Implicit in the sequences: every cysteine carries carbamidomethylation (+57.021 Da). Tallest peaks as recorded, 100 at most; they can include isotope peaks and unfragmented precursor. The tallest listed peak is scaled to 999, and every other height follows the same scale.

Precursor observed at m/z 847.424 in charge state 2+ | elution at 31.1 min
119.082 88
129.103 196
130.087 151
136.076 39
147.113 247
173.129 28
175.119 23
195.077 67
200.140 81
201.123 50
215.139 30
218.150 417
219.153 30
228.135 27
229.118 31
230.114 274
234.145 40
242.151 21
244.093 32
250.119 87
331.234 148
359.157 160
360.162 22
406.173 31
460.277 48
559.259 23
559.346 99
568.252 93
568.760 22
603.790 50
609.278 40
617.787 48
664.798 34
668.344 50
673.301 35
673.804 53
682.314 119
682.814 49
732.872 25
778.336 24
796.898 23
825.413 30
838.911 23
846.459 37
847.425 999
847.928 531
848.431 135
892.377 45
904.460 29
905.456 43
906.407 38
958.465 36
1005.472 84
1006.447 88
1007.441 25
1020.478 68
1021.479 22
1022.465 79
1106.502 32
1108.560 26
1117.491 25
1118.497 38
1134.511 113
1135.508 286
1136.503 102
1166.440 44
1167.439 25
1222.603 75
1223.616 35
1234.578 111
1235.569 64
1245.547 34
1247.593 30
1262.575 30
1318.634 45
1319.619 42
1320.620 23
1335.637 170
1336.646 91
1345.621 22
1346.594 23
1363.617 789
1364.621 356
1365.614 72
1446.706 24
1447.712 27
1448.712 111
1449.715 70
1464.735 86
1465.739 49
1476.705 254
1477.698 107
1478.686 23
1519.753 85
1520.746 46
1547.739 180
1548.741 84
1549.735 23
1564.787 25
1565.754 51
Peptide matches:
#1 TQELNYRDDVEIAK - 99%
Chemical formula: C72H116N20O27
Calculated mass: 1692.8319 Da
Explained intensity: 78%
Backbone bonds with an ion: 12 of 13
From protein: AB hydrolase-1 domain-containing protein (FUG_LOCUS103955, A0A2H3FI18)
Order not fixed by the main ion series: Y6-R7
Peak annotations:
m/z 847.425: prec++
m/z 1363.617: b11
m/z 847.928: prec++ M+1
m/z 218.150: y2
m/z 1364.621: b11 M+1
m/z 1135.508: b9
m/z 230.114: b2
m/z 1476.705: b12
m/z 147.113: y1
m/z 129.103: y1-H2O
m/z 1547.739: b13
m/z 359.157: b3
m/z 130.087: y1-NH3
m/z 331.234: y3
m/z 848.431: prec++ M+2
m/z 682.314: b11++
m/z 1234.578: b10
m/z 1448.712: a12
m/z 1477.698: b12 M+1
m/z 1136.503: b9 M+1
m/z 559.346: y5
m/z 568.252: b9++
m/z 1464.735: y12
m/z 1548.741: b13 M+1
m/z 200.140: y2-H2O
m/z 1222.603: y10
m/z 1365.614: b11 M+2
m/z 1449.715: a12 M+1
m/z 1020.478: b8
m/z 673.804: b11-NH3++
m/z 201.123: y2-NH3
m/z 668.344: y11++
m/z 682.814: b11++ M+1
m/z 1465.739: y12 M+1
m/z 617.787: b10++
m/z 460.277: y4
m/z 905.456: b7
m/z 609.278: b10-NH3++
m/z 136.076: Y immonium
m/z 1118.497: b9-NH3
m/z 673.301: b11-H2O++
m/z 1223.616: y10 M+1
m/z 229.118: internal-VE
m/z 219.153: y2 M+1
m/z 228.135: internal-LN
m/z 1447.712: y12-NH3
m/z 1108.560: y9
m/z 732.872: y12++
m/z 1117.491: b9-H2O
m/z 1446.706: y12-H2O
m/z 1549.735: b13 M+2
m/z 1346.594: b11-NH3
m/z 796.898: y13++
m/z 559.259: b9-H2O++
m/z 360.162: b3 M+1
m/z 1345.621: b11-H2O
m/z 1021.479: b8 M+1

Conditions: The sample under study is from Fusarium graminearum. Experimental condition: extract: stress granule-enriched fraction. Enzyme: trypsin. What were the spectra measured on? Q Exactive.